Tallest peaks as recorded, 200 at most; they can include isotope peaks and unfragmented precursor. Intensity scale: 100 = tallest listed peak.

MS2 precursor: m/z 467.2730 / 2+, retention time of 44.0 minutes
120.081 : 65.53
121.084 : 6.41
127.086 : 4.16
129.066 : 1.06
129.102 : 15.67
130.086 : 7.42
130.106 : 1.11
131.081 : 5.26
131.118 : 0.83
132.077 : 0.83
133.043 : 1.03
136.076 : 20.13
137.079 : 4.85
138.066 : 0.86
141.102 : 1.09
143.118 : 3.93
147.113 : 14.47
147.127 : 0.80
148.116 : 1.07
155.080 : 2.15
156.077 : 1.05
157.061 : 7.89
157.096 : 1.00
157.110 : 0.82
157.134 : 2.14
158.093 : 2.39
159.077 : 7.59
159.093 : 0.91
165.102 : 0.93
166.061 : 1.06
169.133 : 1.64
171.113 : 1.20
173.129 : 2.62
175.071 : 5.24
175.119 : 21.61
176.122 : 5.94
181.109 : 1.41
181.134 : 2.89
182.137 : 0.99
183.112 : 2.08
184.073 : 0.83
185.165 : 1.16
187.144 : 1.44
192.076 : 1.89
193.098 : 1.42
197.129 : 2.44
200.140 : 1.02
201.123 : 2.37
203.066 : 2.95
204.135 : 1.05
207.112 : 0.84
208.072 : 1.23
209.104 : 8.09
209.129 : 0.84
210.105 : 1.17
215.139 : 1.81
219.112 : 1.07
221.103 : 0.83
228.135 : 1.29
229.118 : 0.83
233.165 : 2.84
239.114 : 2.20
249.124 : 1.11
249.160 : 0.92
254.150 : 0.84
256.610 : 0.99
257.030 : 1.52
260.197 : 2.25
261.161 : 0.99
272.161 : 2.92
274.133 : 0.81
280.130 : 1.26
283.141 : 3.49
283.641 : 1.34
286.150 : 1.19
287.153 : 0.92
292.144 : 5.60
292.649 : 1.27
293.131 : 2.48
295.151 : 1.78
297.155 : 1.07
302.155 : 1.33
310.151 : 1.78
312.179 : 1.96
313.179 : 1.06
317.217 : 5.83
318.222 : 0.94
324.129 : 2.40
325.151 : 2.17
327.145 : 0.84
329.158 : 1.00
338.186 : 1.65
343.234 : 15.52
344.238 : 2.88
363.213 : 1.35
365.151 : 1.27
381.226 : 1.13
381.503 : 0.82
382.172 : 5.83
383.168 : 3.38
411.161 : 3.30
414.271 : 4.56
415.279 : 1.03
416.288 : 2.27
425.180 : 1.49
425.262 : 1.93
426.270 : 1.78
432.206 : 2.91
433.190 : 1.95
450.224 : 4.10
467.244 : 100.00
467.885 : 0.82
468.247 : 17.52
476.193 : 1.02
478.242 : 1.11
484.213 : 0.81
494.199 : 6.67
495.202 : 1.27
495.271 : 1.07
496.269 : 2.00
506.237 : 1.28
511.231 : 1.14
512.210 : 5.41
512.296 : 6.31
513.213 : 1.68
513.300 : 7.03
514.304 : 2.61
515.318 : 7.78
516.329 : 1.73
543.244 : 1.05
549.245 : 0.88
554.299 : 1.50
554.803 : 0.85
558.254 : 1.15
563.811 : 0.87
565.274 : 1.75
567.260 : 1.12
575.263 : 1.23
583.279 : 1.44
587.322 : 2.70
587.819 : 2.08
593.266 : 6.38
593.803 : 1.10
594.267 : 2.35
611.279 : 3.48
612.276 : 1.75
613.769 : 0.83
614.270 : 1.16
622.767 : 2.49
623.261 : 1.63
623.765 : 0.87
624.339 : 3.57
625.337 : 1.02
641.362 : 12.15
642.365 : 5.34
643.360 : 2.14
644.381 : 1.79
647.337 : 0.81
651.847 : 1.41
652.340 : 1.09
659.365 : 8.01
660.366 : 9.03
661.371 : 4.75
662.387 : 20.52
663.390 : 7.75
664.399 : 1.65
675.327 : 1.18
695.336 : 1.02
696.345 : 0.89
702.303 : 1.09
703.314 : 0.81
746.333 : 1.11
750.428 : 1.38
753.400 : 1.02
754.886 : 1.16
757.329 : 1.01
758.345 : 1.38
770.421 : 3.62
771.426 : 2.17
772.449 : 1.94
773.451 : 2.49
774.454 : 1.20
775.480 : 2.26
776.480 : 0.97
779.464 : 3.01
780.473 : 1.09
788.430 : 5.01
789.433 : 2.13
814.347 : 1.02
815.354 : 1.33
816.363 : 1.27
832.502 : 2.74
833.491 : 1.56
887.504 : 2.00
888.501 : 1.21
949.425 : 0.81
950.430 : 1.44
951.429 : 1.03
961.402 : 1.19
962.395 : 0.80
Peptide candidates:
* TGIFTAPVK	0.99
PTMs: none | Elemental formula: C44H72N10O12 | Theoretical neutral mass: 932.5331 Da | Precursor error: -1.8 ppm | Intensity explained: 27% | Backbone bonds with an ion: 6 of 8 | Measured neutral mass: 932.531 Da | Stretches of unproven order: T1-G2, P7-V8
Assignments:
y1+ 147.113
y3+ 343.234
y4+ 414.271
y5+ 515.318
y6+ 662.387
b2+ 159.077
b3+ 272.161
y1-H2O+ 129.102
y1-NH3+ 130.086
y5-H2O++ 249.160
y6-H2O+ 644.381
b3-H2O+ 254.150
a2+ 131.081
F immonium 120.081
F immonium isotope 121.084
y1-H2O+ isotope 130.106
y1+ isotope 148.116
y3+ isotope 344.238
y6+ isotope 663.390
y6+ 2nd isotope 664.399

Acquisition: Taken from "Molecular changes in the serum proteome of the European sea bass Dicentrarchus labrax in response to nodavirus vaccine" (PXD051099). Taxonomy: Dicentrarchus labrax. Recorded for this sample: material: blood serum. The peptides result from digestion with trypsin. Data were collected on Orbitrap Exploris 480.